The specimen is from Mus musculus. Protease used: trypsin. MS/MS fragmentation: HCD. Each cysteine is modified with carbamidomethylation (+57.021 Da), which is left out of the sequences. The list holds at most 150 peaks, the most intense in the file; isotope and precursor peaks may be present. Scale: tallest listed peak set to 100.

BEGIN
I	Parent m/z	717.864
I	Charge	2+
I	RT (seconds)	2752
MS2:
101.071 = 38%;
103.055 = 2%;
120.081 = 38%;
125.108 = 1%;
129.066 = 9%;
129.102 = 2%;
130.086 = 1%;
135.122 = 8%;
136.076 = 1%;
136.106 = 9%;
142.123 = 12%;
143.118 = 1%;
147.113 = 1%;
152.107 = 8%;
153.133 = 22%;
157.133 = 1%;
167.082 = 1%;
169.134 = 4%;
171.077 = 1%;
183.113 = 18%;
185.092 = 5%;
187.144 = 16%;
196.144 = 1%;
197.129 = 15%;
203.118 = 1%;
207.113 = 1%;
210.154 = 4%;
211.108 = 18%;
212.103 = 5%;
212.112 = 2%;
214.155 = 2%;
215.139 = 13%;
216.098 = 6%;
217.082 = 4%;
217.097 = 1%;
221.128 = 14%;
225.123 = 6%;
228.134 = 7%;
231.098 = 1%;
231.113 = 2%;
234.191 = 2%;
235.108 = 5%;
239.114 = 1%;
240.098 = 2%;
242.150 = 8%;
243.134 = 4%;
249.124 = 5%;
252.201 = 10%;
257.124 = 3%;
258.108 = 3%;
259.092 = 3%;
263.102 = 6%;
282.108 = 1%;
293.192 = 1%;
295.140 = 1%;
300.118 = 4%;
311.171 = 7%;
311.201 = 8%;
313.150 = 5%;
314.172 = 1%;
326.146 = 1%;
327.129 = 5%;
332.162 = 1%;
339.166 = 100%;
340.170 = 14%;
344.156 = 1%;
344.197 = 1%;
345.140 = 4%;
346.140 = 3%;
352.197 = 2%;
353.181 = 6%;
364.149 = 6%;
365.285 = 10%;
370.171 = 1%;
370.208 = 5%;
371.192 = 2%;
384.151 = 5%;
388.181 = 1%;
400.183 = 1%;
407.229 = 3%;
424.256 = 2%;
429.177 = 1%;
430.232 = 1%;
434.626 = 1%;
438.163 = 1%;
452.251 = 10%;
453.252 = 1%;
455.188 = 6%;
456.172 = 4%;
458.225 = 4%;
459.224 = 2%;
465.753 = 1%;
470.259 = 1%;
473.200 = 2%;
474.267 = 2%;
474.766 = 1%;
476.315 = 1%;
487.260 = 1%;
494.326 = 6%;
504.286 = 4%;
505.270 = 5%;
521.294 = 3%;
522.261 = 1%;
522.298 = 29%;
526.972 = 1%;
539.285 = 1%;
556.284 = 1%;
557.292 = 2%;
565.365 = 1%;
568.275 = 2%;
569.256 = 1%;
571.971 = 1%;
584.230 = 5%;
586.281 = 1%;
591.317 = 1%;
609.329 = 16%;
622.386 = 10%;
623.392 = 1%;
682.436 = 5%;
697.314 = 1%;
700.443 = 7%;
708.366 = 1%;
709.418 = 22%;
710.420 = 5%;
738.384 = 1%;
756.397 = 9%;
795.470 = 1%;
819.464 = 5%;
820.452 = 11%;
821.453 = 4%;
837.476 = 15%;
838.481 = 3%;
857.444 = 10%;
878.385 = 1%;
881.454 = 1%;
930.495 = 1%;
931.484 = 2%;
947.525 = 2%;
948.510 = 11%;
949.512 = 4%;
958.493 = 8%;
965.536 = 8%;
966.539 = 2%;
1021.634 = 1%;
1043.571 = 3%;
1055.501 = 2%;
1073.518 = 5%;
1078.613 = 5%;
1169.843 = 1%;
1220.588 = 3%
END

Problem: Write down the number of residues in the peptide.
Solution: 13 amino acid residues.

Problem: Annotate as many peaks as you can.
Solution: [(120.081, "imm F"), (135.122, "y1-H2O+"), (136.106, "y1-NH3+"), (153.133, "y1+"), (187.144, "a2+"), (197.129, "b2-H2O+"), (210.154, "y2+"), (215.139, "b2+"), (293.192, "y3-H2O+"), (295.140, "int. PNT-H2O"), (311.201, "y3+"), (313.150, "int. PNT"), (332.162, "int. FSP"), (344.197, "b3-H2O+"), (346.140, "int. TFD-H2O"), (364.149, "int. TFD"), (370.171, "int. PNTG"), (400.183, "int. SPNT"), (504.286, "y5-H2O+"), (505.270, "y5-NH3+"), (522.298, "y5+"), (591.317, "y6-H2O+"), (609.329, "y6+"), (738.384, "y7-H2O+"), (756.397, "y7+"), (857.444, "y8+"), (958.493, "y9+"), (1055.501, "y10-H2O+"), (1073.518, "y10+"), (1220.588, "y11+")]

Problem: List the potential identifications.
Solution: LTFDTTFSPNTGK[Label:13C(6)]
Chance of being right: 0.99
Next best: nothing close